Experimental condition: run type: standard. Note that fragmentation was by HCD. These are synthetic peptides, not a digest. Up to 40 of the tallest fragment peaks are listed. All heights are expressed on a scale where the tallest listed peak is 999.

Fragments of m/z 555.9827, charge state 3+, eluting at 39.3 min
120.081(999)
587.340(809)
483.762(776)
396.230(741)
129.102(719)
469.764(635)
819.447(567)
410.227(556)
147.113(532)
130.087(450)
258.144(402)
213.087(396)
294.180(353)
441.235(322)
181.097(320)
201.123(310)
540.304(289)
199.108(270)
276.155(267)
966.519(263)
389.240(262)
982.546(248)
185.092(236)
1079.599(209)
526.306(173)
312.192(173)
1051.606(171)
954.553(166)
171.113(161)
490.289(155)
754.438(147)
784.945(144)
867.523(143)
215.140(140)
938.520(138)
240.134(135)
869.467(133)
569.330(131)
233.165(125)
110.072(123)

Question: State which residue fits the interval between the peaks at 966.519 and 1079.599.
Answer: The gap comes to 113.080. The residue that fits is leucine or isoleucine (L/I), residue mass 113.084.

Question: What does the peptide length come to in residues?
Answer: The peptide is 14 residues long.

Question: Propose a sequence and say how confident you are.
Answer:
1. PDLLRSHFIPTLEK (99%)

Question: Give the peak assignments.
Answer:
- Imm-H, 110.07
- Imm-F, 120.08
- y1-H2O, 129.10
- y1-NH3, 130.09
- y1, 147.11
- int PT-CO, 171.11
- int PT-H2O, 181.10
- a2, 185.09
- int PT, 199.11
- b2, 213.09
- int TL, 215.14
- y2-H2O, 258.14
- y2, 276.16
- int IPT-H2O, 294.18
- int IPT, 312.19
- y3, 389.24
- b7++, 410.23
- int PTLE, 441.24
- b8++, 483.76
- y4, 490.29
- b9++, 540.30
- y5-H2O, 569.33
- y5, 587.34
- y13++, 784.95
- b7, 819.45
- a8, 938.52
- b8, 966.52
- a9, 1051.61
- b9, 1079.60

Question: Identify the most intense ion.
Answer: The m/z 120.081 peak is Imm-F, meaning the immonium ion of phenylalanine.